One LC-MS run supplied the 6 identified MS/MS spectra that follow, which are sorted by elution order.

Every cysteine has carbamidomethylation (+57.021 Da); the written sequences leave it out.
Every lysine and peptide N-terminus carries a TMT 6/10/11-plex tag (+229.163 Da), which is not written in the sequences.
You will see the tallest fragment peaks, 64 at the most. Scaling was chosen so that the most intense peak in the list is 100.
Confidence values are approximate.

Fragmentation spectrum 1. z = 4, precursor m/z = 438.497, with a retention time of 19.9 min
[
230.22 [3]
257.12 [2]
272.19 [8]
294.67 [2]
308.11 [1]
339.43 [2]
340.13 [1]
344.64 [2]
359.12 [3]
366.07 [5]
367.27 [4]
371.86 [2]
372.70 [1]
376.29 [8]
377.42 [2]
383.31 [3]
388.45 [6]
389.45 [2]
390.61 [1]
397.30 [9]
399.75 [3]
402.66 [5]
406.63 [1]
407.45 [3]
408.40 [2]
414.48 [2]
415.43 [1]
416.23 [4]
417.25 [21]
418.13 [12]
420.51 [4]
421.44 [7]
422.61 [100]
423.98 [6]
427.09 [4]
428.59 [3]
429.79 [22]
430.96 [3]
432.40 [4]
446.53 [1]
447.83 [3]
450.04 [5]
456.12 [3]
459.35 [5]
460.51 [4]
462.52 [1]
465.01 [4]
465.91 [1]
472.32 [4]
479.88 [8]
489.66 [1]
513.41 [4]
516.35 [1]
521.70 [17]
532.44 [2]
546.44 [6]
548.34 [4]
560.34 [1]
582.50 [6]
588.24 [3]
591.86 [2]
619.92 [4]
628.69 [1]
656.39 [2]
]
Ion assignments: b_5 2+ = 397.30, y_6 2+ = 479.88, y_1 = 376.29, b_2 = 472.32, y_2 = 513.41, b_4 = 656.39, y_1 M+1 = 377.42
Peptide matches:
1. ELPSHVQAM[Oxidation]HK: 0.99
Chemical formula: C71[13C]8H129N19[15N]2O21S
Calculated mass: 1749.9602 Da
Matched intensity: 10%
Bonds covered: 5 of 10
From protein: Probable helicase senataxin (SETX, Q7Z333)
Location: 2072-2082
Taxon: Homo sapiens

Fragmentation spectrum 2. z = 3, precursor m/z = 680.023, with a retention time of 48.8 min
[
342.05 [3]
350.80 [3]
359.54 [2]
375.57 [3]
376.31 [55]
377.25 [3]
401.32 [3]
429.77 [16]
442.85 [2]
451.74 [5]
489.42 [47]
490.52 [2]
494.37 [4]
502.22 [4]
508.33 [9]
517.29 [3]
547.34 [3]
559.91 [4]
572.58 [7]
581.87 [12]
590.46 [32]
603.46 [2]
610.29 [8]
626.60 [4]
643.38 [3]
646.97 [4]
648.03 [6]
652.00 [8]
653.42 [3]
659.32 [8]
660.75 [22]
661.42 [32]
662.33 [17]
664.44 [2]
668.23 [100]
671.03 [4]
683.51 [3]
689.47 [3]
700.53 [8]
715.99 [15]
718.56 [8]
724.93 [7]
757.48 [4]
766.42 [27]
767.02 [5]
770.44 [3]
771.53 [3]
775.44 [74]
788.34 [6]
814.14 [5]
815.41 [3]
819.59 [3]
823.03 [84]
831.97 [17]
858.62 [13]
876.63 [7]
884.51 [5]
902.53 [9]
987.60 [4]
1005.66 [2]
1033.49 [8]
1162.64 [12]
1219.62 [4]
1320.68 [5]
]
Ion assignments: b_14-H2O 2+ = 823.03, b_13 2+ = 775.44, y_1 = 376.31, y_2 = 489.42, y_3 = 590.46, b_4 = 661.42, b_13-H2O 2+ = 766.42, b_11 2+ = 660.75, b_4 M+1 = 662.33, b_14 2+ = 831.97, b_12-H2O 2+ = 715.99, y_6-H2O = 858.62, b_9 2+ = 581.87, b_9 = 1162.64, b_8-H2O 2+ = 508.33, b_7 = 902.53, b_10 2+ = 610.29, b_11-H2O 2+ = 652.00, b_8 = 1033.49, y_4 = 718.56, y_4-H2O = 700.53, b_12 2+ = 724.93, y_6 = 876.63, b_7-H2O = 884.51, b_7 2+ = 451.74, b_11 = 1320.68, y_7-H2O = 987.60, y_8-H2O 2+ = 559.91, b_10 = 1219.62, b_6 = 815.41, y_11 2+ = 689.47, b_4-H2O = 643.38, b_8 2+ = 517.29, y_5 = 819.59, y_1 M+1 = 377.25, b_3 = 547.34, b_7-H2O 2+ = 442.85, y_2 M+1 = 490.52, y_7 = 1005.66
Peptide matches:
1. SETNPGSMEGTQTLK: 0.99
Chemical formula: C79[13C]8H146N20[15N]2O31S
Calculated mass: 2037.0454 Da
Matched intensity: 74%
Bonds covered: 11 of 14
From protein: Rho GTPase-activating protein 9 (ARHGAP9, Q9BRR9)
Location: 250-264
Taxon: Homo sapiens

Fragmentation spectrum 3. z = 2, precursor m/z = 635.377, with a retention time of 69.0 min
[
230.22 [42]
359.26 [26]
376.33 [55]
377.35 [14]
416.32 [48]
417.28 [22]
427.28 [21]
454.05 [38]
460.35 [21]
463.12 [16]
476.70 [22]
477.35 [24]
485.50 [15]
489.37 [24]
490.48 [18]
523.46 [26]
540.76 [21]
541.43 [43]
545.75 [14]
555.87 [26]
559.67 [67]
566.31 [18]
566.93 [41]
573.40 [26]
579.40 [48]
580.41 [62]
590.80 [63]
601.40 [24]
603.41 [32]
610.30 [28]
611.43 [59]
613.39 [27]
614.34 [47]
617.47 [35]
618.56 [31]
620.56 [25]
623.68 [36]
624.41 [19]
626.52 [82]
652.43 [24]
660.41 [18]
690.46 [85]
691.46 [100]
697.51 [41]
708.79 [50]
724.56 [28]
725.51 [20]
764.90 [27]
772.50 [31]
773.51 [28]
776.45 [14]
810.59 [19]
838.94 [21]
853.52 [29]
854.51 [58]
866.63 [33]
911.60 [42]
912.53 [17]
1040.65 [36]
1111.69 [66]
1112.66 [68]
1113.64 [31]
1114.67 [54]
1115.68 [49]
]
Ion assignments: precursor-H2O 2+ = 626.52, y_1 = 376.33, y_6 = 911.60, y_4 = 697.51, y_3 = 610.30, b_3 = 573.40, b_1 = 359.26, y_2 = 523.46, b_2 = 460.35, y_5 = 810.59, b_4 = 660.41, y_6 M+1 = 912.53, y_1 M+1 = 377.35
Peptide matches:
1. ETLSSFK: 0.90
Chemical formula: C52[13C]8H98N10[15N]2O17
Calculated mass: 1268.7382 Da
Matched intensity: 18%
Bonds covered: 6 of 6
From protein: Pecanex-like protein 3 (PCNX3, Q9H6A9)
Location: 308-314
Taxon: Homo sapiens

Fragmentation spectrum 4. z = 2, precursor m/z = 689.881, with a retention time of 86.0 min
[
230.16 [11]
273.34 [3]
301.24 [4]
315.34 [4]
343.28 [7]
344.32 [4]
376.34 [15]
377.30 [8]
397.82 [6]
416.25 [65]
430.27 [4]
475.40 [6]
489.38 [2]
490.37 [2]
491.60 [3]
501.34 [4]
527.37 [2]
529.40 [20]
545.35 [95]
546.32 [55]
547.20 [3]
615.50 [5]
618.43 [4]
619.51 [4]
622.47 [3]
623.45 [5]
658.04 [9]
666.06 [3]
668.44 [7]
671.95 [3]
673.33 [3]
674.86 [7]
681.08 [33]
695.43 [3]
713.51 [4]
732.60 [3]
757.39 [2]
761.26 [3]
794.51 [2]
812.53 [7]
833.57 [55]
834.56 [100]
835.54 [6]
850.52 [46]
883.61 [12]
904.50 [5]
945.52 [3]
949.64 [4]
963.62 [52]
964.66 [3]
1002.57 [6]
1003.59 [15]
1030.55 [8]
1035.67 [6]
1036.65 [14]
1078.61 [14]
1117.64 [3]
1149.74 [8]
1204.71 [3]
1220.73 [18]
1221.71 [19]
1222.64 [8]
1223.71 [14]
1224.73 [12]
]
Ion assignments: b_2 = 416.25, y_9 = 963.62, y_8 = 850.52, precursor-H2O 2+ = 681.08, b_3 = 529.40, y_10 = 1078.61, b_7 = 883.61, b_8 = 1030.55, b_6 = 812.53, a_3 = 501.34, b_5 = 713.51, b_1 = 301.24, b_10 = 1204.71, b_5-H2O = 695.43, b_9 = 1117.64, y_9 M+1 = 964.66, a_1 = 273.34, y_9-H2O = 945.52, b_6-H2O = 794.51
Peptide matches:
1. ADIPSVAFSSR: 0.99
Chemical formula: C58[13C]4H100N15[15N]O19
Calculated mass: 1377.7455 Da
Matched intensity: 33%
Bonds covered: 9 of 10
From protein: DDB1- and CUL4-associated factor 4 (DCAF4, Q8WV16)
Location: 461-471
Taxon: Homo sapiens

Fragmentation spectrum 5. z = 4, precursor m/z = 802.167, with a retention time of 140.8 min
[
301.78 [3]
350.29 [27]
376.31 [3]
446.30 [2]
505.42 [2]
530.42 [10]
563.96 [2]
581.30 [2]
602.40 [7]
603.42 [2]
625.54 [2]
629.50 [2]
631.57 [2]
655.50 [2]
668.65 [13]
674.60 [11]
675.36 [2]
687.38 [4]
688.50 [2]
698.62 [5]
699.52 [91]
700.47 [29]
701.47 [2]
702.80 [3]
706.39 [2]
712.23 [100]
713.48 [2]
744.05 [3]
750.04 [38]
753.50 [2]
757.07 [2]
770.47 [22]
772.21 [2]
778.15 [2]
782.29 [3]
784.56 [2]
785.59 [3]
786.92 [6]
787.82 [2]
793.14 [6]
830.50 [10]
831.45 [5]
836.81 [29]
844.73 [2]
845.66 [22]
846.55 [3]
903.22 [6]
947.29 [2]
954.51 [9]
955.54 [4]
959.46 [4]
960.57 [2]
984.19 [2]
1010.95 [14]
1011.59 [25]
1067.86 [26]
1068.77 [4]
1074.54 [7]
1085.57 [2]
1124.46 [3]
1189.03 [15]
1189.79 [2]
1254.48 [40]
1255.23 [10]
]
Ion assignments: b_12 2+ = 712.23, y_4 = 699.52, b_22 2+ = 1254.48, y_4 M+1 = 700.47, b_15-H2O 2+ or b_15-NH3 2+ = 836.81, y_4 2+ = 350.29, b_19 2+ = 1067.86, b_15 2+ = 845.66, b_21 2+ = 1189.03, b_18 2+ = 1010.95, y_5 = 830.50, y_3 = 602.40, b_16 2+ = 903.22, b_14-H2O 2+ = 786.92, y_5 M+1 = 831.45, y_1 = 376.31, y_3 2+ = 301.78, b_2 = 446.30, y_2 = 505.42, y_3 M+1 = 603.42
Peptide matches:
1. TDPGTATNHQGLPAVDSEILEMPPEK: 0.99
Chemical formula: C133[13C]8H227N33[15N]2O47S
Calculated mass: 3204.6378 Da
Matched intensity: 65%
Bonds covered: 11 of 25
From protein: UBX domain-containing protein 7 (UBXN7, O94888)
Location: 373-398
Taxon: Homo sapiens

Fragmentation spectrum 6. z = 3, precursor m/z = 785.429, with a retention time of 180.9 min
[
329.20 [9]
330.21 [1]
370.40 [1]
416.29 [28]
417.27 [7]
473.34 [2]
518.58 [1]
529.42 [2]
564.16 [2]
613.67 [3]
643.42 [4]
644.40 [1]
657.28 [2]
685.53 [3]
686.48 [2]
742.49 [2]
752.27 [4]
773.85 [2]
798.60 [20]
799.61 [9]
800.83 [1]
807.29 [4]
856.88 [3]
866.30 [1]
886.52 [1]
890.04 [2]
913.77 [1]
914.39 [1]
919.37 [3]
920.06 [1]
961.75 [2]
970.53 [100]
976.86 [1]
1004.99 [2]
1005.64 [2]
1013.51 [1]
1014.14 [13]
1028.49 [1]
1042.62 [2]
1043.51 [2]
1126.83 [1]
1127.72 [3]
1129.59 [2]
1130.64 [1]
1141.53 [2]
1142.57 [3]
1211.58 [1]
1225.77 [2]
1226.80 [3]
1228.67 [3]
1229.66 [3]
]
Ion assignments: y_4 = 416.29, b_6 = 798.60, b_6 M+1 = 799.61, y_3 = 329.20, y_4 M+1 = 417.27, y_6 = 643.42, b_10 2+ = 613.67, b_5 = 685.53, y_12 = 1228.67, y_12 M+1 = 1229.66, y_7 = 742.49, a_3 = 473.34, y_10 = 1042.62, b_5 M+1 = 686.48, y_11 = 1129.59, b_10 = 1225.77, y_6 M+1 = 644.40, y_11 M+1 = 1130.64
Peptide matches:
1. ALSALLPCAVSGNEVNISPGR: 0.99
Chemical formula: C98[13C]4H173N28[15N]O32S
Calculated mass: 2353.2627 Da
Matched intensity: 38%
Bonds covered: 9 of 20
From protein: E3 ubiquitin-protein ligase HERC2 (HERC2, O95714)
Location: 907-927
Taxon: Homo sapiens

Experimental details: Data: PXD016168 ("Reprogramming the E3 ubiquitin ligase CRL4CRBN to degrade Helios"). Sample from Homo sapiens. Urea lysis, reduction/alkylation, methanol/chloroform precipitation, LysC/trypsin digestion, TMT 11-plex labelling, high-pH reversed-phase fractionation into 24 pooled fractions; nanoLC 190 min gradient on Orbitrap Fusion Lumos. Sample conditions: run type: fraction series; strain: Jurkat; material: cells; health: T-cell acute lymphoblastic leukemia cell line; time: 4 hours; tmt channels: vehicle (DMSO) x3, ALV1 1 µM, ALV2 1 µM; fraction: 15. Cleaved with trypsin. Instrument and fragmentation method: Orbitrap Fusion Lumos, CID. Fragment m/z values are accurate only to about 0.5.